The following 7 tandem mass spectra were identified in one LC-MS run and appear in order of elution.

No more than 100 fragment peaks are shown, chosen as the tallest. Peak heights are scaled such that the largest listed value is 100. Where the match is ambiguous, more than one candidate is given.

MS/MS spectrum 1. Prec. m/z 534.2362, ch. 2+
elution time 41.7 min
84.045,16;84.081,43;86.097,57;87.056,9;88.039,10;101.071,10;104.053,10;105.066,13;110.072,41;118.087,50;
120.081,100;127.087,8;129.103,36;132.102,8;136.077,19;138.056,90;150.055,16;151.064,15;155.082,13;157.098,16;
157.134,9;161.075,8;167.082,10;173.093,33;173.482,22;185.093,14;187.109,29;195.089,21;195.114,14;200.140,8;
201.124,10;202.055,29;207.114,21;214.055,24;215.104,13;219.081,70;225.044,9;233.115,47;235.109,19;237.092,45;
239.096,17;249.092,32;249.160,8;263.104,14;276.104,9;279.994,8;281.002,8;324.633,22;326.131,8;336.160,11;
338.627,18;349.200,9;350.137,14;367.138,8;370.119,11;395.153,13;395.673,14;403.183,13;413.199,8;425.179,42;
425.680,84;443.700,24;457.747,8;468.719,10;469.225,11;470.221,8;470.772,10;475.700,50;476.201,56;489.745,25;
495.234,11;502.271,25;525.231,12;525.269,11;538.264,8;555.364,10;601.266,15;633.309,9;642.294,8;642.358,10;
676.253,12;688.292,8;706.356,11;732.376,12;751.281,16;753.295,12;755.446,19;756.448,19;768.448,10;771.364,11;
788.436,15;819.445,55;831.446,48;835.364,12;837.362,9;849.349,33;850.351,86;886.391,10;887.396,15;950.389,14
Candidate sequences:
- KM[Oxidation]HGMSFDV	95%
Taxon: Homo sapiens
Peaks accounted for: {"immonium F": 120.081, "b8++ 13C": 476.201, "y1": 118.087, "b8++": 475.700, "y2": 233.115, "immonium K-NH3": 84.081, "immonium H": 110.072, "b5": 601.266, "b8": 950.389, "y2-H2O": 215.104, "b7": 835.364, "precursor-H2O++": 525.231, "b7-CH4SO": 771.364, "b8-CH4SO": 886.391, "immonium M": 104.053, "immonium D": 88.039, "b3-CH4SO": 349.200, "b4": 470.221, "b3": 413.199, "b6": 688.292}

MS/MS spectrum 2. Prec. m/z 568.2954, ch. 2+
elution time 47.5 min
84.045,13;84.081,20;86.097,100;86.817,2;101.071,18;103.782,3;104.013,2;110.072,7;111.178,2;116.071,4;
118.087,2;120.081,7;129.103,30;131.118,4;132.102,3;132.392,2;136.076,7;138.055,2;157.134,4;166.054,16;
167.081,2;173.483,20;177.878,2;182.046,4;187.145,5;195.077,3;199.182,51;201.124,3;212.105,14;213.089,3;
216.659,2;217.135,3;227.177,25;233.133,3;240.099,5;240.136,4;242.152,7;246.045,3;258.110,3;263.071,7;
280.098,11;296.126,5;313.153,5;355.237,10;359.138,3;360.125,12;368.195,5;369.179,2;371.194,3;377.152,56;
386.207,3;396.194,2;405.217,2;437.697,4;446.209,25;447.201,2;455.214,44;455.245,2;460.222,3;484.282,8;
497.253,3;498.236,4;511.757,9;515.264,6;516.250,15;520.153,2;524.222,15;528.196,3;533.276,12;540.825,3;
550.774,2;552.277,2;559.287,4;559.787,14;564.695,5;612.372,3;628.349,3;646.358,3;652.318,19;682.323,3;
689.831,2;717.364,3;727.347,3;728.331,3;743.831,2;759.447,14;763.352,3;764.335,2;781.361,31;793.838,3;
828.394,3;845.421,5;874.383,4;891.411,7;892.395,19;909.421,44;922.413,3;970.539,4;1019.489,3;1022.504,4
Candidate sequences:
- LLQEKFPNM[Oxidation]	99%
Taxon: Homo sapiens
Peaks accounted for: {"immonium L/I": 86.097, "y3": 377.152, "a2": 199.182, "y7": 909.421, "y7++": 455.214, "y6": 781.361, "b2": 227.177, "y7-H2O++": 446.209, "immonium K-NH3": 84.081, "y5": 652.318, "y7-NH3": 892.395, "immonium Q": 101.071, "y1": 166.054, "y4": 524.222, "int(PN)": 212.105, "b6": 759.447, "precursor-NH3++": 559.787, "immonium E-H2O": 84.045, "y3-NH3": 360.125, "int(QEKF)": 533.276, "y2": 280.098, "b3": 355.237, "y8++": 511.757, "b4": 484.282, "int(LQ)": 242.152, "y2-NH3": 263.071, "y7-H2O": 891.411, "immonium F": 120.081, "y7-CH4SO": 845.421, "int(QE-H2O)": 240.099, "y3-CH4SO": 313.153, "int(QEK-H2O)": 368.195, "y8": 1022.504, "b8": 970.539, "y4-CH4SO": 460.222, "b5": 612.372, "int(LQE)": 371.194, "y6-H2O": 763.352, "int(QE)": 258.110, "int(QEK)": 386.207, "y3-H2O": 359.138, "y6-CH4SO": 717.364, "y6-NH3": 764.335, "int(EKF)": 405.217}

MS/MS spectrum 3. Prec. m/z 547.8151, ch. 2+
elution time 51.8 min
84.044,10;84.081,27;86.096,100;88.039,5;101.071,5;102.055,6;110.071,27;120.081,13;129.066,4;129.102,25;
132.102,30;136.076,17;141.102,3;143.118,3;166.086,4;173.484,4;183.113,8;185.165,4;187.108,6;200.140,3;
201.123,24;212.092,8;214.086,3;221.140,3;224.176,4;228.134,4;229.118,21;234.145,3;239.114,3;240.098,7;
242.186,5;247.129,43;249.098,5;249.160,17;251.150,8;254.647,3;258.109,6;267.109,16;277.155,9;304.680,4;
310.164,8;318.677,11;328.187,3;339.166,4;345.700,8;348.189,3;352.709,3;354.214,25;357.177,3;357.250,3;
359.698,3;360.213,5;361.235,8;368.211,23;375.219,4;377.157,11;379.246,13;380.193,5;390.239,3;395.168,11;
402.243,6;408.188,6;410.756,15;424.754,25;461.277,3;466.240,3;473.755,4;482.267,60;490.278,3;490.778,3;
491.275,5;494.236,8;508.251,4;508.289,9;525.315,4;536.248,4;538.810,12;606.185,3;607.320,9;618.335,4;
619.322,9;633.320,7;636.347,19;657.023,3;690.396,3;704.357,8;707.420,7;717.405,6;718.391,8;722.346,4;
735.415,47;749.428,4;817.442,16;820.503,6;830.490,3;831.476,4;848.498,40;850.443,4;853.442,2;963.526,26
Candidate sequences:
- KLHEQVLDL	99%
Taxon: Homo sapiens
Peaks accounted for: {"immonium L/I": 86.096, "b8++": 482.267, "b6": 735.415, "y2": 247.129, "b7": 848.498, "y1": 132.102, "immonium H": 110.071, "immonium K-NH3": 84.081, "b8": 963.526, "b7++": 424.754, "b6++": 368.211, "y2-H2O": 229.118, "b5": 636.347, "int(HE)": 267.109, "b3": 379.246, "precursor-H2O++": 538.810, "int(HEQ-H2O)": 377.157, "b5++": 318.677, "int(HEQ)": 395.168, "immonium E-H2O": 84.044, "b4": 508.289, "b5-NH3": 619.322, "int(HEQV)": 494.236, "b5-NH3++": 310.164, "b6-NH3": 718.391, "b3-H2O": 361.235, "int(LH)": 251.150, "a6": 707.420, "int(EQ-H2O)": 240.098, "int(EQ)": 258.109, "immonium E": 102.055, "a7": 820.503, "b6-H2O": 717.405, "y3": 360.213, "int(LHE)": 380.193, "immonium Q": 101.071, "b2": 242.186, "int(HE-H2O)": 249.098, "immonium D": 88.039, "b7-NH3": 831.476, "b5-H2O": 618.335, "int(EQV-H2O)": 339.166, "b8-NH3++": 473.755, "int(LHEQ)": 508.251, "b2-H2O": 224.176, "int(QV)": 228.134, "b4++": 254.647, "int(EQV)": 357.177, "int(QV-CO)": 200.140, "b6-NH3++": 359.698, "int(HE-CO)": 239.114, "b7-H2O": 830.490, "int(VLD)": 328.187, "b4-H2O": 490.278, "y7": 853.442}

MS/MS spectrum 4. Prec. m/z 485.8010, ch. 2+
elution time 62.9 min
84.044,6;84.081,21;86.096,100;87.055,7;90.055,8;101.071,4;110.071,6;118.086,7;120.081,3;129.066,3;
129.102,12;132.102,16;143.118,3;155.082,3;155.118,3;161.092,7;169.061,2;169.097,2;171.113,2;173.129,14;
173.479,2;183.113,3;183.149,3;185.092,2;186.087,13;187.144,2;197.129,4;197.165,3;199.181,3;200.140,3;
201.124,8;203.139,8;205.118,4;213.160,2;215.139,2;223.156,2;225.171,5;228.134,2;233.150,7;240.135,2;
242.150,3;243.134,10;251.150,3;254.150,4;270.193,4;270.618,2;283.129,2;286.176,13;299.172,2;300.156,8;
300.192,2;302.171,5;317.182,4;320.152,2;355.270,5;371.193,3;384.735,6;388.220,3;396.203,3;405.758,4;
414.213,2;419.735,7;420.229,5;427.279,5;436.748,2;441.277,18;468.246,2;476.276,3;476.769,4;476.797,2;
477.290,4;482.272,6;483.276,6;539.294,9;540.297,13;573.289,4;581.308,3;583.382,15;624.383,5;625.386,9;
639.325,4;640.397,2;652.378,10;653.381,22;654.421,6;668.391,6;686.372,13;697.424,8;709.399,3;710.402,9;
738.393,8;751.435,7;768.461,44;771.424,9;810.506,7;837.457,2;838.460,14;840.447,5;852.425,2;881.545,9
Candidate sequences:
- KLIEVANLA	99%
Taxon: Homo sapiens
Peaks accounted for: {"immonium L/I": 86.096, "b7": 768.461, "immonium K-NH3": 84.081, "b8++": 441.277, "b5": 583.382, "b8": 881.545, "y3-NH3": 300.156, "y2": 203.139, "y1": 90.055, "immonium N": 87.055, "b7-NH3": 751.435, "b6": 654.421, "immonium E-H2O": 84.044, "b7++": 384.735, "b3": 355.270, "precursor-NH3++": 477.290, "y3": 317.182, "y4": 388.220, "y4-NH3": 371.193, "precursor-H2O++": 476.797, "y3-H2O": 299.172}
Probably co-isolated: RLPDGIGQL, charge 2, m/z 484.78; its peaks: y1 132.102, b2 270.193, b4 482.272, b5 539.294, b6 652.378, b7 709.399, b8 837.457

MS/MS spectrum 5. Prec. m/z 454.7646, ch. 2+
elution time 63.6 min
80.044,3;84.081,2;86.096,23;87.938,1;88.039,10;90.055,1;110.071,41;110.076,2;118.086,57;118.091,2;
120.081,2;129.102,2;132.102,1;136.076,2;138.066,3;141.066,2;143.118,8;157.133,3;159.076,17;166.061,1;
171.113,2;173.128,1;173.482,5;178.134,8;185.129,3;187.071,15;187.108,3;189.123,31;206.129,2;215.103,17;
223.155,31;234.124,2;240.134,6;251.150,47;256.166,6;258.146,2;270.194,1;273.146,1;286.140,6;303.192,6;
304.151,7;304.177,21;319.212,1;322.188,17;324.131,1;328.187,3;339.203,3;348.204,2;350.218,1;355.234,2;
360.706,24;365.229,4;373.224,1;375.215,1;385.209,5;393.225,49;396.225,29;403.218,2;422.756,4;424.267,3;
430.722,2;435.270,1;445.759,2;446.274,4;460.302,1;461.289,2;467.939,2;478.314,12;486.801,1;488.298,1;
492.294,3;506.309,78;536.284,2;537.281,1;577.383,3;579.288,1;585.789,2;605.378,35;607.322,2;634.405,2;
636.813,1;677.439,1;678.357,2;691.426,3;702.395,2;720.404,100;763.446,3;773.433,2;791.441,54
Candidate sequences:
- HLAAIVDAV	99%
Taxon: Homo sapiens
Peaks accounted for: {"b7": 720.404, "b5": 506.309, "y1": 118.086, "b8": 791.441, "b4": 393.225, "b2": 251.150, "immonium H": 110.071, "b6": 605.378, "y2": 189.123, "a2": 223.155, "b8++": 396.225, "b7++": 360.706, "immonium L/I": 86.096, "b3-H2O": 304.177, "b3": 322.188, "int(DA-CO)": 159.076, "int(VD)": 215.103, "int(DA)": 187.071, "a5": 478.314, "immonium D": 88.039, "y3": 304.151, "b6++": 303.192, "y3-H2O": 286.140, "int(LAA)": 256.166, "y4-H2O": 385.209, "a4": 365.229, "a6": 577.383, "int(LA)": 185.129, "int(IVD)": 328.187, "a8": 763.446, "int(LA-CO)": 157.133, "int(VD-CO)": 187.108, "precursor-H2O++": 445.759, "b7-H2O": 702.395, "y2-H2O": 171.113, "b8-H2O": 773.433, "y4": 403.218, "int(AAIV)": 355.234, "b4-H2O": 375.215, "b5-H2O": 488.298}

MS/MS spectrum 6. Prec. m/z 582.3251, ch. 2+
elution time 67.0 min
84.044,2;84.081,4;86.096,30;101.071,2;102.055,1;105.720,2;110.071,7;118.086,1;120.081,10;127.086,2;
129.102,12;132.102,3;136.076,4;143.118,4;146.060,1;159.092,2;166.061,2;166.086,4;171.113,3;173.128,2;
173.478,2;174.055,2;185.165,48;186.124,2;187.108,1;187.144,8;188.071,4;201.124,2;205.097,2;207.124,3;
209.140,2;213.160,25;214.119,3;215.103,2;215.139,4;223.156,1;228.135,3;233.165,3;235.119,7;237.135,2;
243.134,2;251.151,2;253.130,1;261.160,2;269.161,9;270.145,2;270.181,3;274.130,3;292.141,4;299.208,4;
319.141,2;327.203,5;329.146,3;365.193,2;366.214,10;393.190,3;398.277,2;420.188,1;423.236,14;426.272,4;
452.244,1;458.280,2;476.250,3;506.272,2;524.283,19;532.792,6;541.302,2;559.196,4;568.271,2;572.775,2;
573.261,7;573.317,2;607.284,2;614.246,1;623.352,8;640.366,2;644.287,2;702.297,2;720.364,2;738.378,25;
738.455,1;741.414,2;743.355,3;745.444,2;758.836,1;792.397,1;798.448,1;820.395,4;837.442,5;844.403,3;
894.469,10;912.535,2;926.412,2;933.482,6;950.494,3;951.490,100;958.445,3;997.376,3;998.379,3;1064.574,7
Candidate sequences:
- VLGGVDVTGPHL	99%
Taxon: Homo sapiens
Peaks accounted for: {"y10": 951.490, "a2": 185.165, "immonium L/I": 86.096, "y7": 738.378, "b2": 213.160, "y5": 524.283, "y4": 423.236, "y9": 894.469, "y3": 366.214, "y2": 269.161, "y6": 623.352, "immonium H": 110.071, "int(PH)": 235.119, "y11": 1064.574, "y11++": 532.792, "y10-H2O": 933.482, "b4": 327.203, "y8": 837.442, "b5": 426.272, "int(LG-CO)": 143.118, "a4": 299.208, "int(GPH)": 292.141, "int(GGV)": 214.119, "int(LG)": 171.113, "b3": 270.181, "int(GGVD)": 329.146, "int(LGG)": 228.135, "int(PH-CO)": 207.124, "y10++": 476.250, "y1": 132.102, "int(TGPH)": 393.190, "a5": 398.277, "int(VD)": 215.103, "y2-H2O": 251.151, "y5-H2O": 506.272, "int(VT-CO)": 173.128, "b6": 541.302, "precursor-H2O++": 573.317, "b7": 640.366, "b8": 741.414, "y7-H2O": 720.364, "int(VT)": 201.124, "int(VD-CO)": 187.108}

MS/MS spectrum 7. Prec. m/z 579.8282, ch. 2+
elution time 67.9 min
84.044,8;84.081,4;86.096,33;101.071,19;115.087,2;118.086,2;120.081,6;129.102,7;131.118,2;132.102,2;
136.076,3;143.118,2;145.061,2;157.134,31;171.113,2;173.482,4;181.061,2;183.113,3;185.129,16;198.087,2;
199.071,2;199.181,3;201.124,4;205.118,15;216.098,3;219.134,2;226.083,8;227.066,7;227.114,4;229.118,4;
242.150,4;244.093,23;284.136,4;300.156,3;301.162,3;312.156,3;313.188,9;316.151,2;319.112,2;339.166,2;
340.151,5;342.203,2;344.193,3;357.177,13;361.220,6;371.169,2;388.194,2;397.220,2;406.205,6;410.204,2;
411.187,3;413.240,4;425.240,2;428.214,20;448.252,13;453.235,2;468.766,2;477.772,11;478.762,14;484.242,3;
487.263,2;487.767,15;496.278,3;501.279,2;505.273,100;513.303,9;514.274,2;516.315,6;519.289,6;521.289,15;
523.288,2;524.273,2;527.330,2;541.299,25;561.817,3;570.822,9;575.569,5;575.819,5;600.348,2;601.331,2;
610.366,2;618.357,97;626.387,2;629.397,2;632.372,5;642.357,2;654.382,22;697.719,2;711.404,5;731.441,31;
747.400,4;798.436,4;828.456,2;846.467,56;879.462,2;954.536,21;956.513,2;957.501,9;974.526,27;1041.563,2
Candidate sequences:
- ALQDILGSRSV	99%
Taxon: Homo sapiens
Peaks accounted for: {"y5": 505.273, "y6": 618.357, "y8": 846.467, "immonium L/I": 86.096, "a2": 157.134, "y7": 731.441, "y9": 974.526, "b5": 541.299, "int(QD)": 244.093, "b6": 654.382, "b9": 954.536, "b4": 428.214, "immonium Q": 101.071, "b2": 185.129, "y9++": 487.767, "b10++": 521.289, "y2": 205.118, "y9-H2O++": 478.762, "y4": 448.252, "int(LQD)": 357.177, "b9++": 477.772, "precursor-H2O++": 570.822, "y9-NH3": 957.501, "a5": 513.303, "b3": 313.188, "immonium Q-NH3": 84.044, "y3": 361.220, "b7": 711.404, "int(DI-CO)": 201.124, "int(LQ)": 242.150, "b8": 798.436, "int(DI)": 229.118, "int(QD-CO)": 216.098, "int(GSR)": 301.162, "y3-NH3": 344.193, "b4-NH3": 411.187, "int(LG-CO)": 143.118, "y9-H2O": 956.513, "y6-H2O": 600.348, "y6-NH3": 601.331, "y5-H2O": 487.263, "int(DIL)": 342.203, "b5-H2O": 523.288, "b5-NH3": 524.273, "b10": 1041.563, "int(LG)": 171.113, "int(GSRS)": 388.194, "y1": 118.086, "int(GS)": 145.061, "b4-H2O": 410.204, "b9-H2O++": 468.766, "y8-H2O": 828.456, "a6": 626.387}

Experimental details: Sample species: Homo sapiens. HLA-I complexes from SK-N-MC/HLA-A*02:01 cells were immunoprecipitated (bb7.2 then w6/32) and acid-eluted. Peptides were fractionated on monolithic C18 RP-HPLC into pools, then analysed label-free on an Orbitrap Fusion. Keep in mind that nobody digested this sample with a protease before measuring it. Precursors were fragmented using HCD; instrument: Orbitrap Fusion.